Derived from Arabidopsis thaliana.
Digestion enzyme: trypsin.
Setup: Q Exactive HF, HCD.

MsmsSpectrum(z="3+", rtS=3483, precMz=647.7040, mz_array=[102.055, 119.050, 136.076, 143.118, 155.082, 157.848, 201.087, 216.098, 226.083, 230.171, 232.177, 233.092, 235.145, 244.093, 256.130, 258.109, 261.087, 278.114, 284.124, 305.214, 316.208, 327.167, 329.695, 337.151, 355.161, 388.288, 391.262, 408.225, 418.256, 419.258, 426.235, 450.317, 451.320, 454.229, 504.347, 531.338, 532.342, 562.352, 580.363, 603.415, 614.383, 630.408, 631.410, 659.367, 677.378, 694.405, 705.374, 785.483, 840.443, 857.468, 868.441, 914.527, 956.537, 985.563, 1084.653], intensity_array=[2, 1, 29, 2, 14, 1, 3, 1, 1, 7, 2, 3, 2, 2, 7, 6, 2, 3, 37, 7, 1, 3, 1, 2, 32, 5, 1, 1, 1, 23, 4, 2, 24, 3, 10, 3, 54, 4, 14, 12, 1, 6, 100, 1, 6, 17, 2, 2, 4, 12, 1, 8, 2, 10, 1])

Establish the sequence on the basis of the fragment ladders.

A precursor at m/z 647.7040 with charge 3+ means a neutral mass of 1940.090 Da.

Start at 19.018 (water plus a proton) and follow the y series from the C-terminus:
y1 451.320: +432.302 = K(+304.21)
y2 580.363: +129.043 = E
y3 694.405: +114.042 = N
y4 857.468: +163.063 = Y
y5 956.537: +99.069 = V
Taking the last y ion from MH+ leaves 984.56 = unidentified residues

Beginning at a proton (1.007), read the b ions from the N-terminus:
b1 419.258: +418.251 = N with the terminal +304.21
b2 532.342: +113.084 = L/I
b3 631.410: +99.068 = V
b5 785.483: +154.073 = a gap that may be G + P (this step gives no order)
b6 914.527: +129.044 = E
b7 985.563: +71.036 = A

So far the sequence reads [TMTpro]-NLV[gap 154.073]EAVYNEK[TMTpro], with masses in place of the unread parts. L is written for L/I.

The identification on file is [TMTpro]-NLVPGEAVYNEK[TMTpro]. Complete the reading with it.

154.073 Da is PG, whose residues add up to 154.074.
Its calculated mass is 1940.086 Da, and the precursor gives 1940.090.

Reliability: firm, 99%
What each peak is: 102.06 Imm-E, 136.08 Imm-Y, 155.08 PG internal, 201.09 EA internal, 216.10 NE-CO internal, 226.08 NE-H2O internal, 244.09 NE internal, 258.11 GEA internal, 278.11 YN internal, 284.12 PGE internal, 305.21 intact tag, 355.16 PGEA internal, 391.26 a1, 419.26 b1, 451.32 y1, 454.23 PGEAV internal, 504.35 a2, 532.34 b2, 562.35 y2-H2O, 580.36 y2, 603.42 a3, 614.38 b3-NH3, 631.41 b3, 677.38 y3-NH3, 694.41 y3, 785.48 b5, 840.44 y4-NH3, 857.47 y4, 914.53 b6, 956.54 y5, 985.56 b7